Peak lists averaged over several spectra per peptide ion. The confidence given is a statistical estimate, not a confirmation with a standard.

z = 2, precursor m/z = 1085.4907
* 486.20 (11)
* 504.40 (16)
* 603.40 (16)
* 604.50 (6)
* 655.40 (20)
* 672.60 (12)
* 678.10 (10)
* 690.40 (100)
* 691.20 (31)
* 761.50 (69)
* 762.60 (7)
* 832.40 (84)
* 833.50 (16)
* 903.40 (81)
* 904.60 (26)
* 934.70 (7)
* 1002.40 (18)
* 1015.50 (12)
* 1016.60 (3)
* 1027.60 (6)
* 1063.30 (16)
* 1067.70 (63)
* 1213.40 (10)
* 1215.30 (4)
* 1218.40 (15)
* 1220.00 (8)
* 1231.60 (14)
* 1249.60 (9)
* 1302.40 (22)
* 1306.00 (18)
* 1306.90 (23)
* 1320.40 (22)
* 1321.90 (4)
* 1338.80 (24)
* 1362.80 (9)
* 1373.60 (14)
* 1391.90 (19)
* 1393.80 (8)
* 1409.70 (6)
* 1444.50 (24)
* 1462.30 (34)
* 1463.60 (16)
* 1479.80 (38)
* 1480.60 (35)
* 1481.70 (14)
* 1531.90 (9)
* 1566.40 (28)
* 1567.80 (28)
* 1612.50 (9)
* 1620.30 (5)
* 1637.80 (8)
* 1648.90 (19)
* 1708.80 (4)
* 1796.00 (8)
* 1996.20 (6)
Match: SSSEAAASSSSESVAAASVEAER (very strong, 99%)
Modified residues: none | Source protein: Dolichyl-phosphate-mannose--protein mannosyltransferase 1 (ogm1, O13898) | Taxon: Schizosaccharomyces pombe
Ion assignments: 504.40: y4 | 603.40: y5 | 690.40: y6 | 761.50: y7 | 832.40: y8 | 903.40: y9 | 1002.40: y10 | 1479.80: y15 | 1637.80: y17 | 1708.80: y18 | 1338.80: b15 | 1409.70: b16 | 1567.80: b18 | 1796.00: b20 | 486.20: y4-H2O | 1063.30: b12-H2O | 1249.60: b14-H2O | 1648.90: b19-H2O | 762.60: y7 M+1 | 833.50: y8 M+1 | 904.60: y9 M+1

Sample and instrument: Taxon: Schizosaccharomyces pombe. MS2 fragmentation method: CID. MS2 resolution: low (0.5 m/z tolerance).